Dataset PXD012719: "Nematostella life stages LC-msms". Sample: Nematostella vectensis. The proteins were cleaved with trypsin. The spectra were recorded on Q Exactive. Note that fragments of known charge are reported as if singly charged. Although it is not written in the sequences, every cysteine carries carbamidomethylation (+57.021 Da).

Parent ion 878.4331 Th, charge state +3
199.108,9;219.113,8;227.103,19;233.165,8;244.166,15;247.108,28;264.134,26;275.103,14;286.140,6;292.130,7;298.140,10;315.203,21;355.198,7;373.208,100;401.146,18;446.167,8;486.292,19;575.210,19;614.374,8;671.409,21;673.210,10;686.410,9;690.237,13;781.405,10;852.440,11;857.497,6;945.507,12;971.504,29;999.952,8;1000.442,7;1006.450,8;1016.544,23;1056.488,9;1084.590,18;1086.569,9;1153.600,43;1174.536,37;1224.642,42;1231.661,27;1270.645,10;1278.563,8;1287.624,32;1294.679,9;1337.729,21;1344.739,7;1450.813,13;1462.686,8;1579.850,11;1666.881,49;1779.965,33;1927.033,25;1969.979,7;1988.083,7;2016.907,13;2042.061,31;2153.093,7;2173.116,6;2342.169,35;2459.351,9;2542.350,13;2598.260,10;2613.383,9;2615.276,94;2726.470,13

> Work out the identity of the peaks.
373.208 (y3 +PEK), 486.292 (y4 +L), 686.410 (y6 +SI), 945.507 (y8 +CV), 1016.544 (y9 +A), 1153.600 (y10 +H), 1224.642 (y11 +A), 1337.729 (y12 +I), 1450.813 (y13 +L), 1579.850 (y14 +E), 1666.881 (y15 +S), 1779.965 (y16 +L), 1927.033 (y17 +F), 2042.061 (y18 +D), 2342.169 (y21 +GNE), 292.130 (b2 +QY), 355.198 (y3-H2O), 2153.093 (y19-H2O), 275.103 (b2-NH3), 446.167 (b4-NH3), 575.210 (b5-NH3), 690.237 (b6-NH3), 1278.563 (b11-H2O), 1462.686 (b13-H2O), 2016.907 (b18-H2O), 264.134 (a2), 199.108 (int. PE-CO), 227.103 (int. PE)

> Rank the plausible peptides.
{"QYGNEDFLSELIAHACVSILPEK": 0.99}